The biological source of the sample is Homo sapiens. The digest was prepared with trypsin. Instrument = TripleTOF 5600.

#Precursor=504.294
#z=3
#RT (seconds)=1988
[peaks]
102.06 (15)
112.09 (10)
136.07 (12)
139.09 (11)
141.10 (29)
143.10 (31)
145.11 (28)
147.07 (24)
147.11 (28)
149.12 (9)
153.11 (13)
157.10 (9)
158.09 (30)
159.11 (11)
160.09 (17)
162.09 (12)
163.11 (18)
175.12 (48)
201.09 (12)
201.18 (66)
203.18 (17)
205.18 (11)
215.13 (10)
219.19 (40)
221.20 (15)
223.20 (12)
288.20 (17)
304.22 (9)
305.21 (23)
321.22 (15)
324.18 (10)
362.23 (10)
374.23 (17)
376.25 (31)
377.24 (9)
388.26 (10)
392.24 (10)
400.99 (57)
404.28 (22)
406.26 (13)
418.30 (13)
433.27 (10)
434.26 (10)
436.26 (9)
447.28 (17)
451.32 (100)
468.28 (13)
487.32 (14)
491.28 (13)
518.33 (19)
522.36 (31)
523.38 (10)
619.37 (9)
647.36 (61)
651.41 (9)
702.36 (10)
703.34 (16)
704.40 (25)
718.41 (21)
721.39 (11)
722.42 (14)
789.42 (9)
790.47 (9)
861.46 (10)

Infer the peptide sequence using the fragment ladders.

A neutral mass of 1509.860 Da follows from the precursor at m/z 504.294 with charge 3+.

y ladder, read from the C-terminal end, beginning with water plus a proton (19.018):
y1 451.32: +432.30 = K(+304.21)
y2 522.36: +71.04 = A
y3 651.41: +129.05 = E
Spacing between the final y ion and MH+: 859.46 = a gap of unknown composition

The b ladder begins at 1.007 (a proton) and is read from the N-terminus:
b1 376.25: +375.24 = A with the terminal +304.21
b2 447.28: +71.03 = A
b3 518.33: +71.05 = A
b4 647.36: +129.03 = E
b5 718.41: +71.05 = A

b 718.41 plus y 651.41 differs from the neutral mass plus two protons by 142.05 = maybe A + A

Sequence with mass gaps: (+304.21)-AAAEA[142.05 Da]EAK(+304.21).

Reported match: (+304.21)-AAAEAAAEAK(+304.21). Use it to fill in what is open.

AA accounts for the 142.05 gap (calc. 142.074).
The whole peptide comes to 1509.861 Da, against 1509.860 measured.

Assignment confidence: 0.99
Marked peaks: 451.32: y1, 522.36: y2, 651.41: y3, 376.25: b1, 447.28: b2, 518.33: b3, 647.36: b4, 718.41: b5, 102.06: E immonium, 305.21: whole tag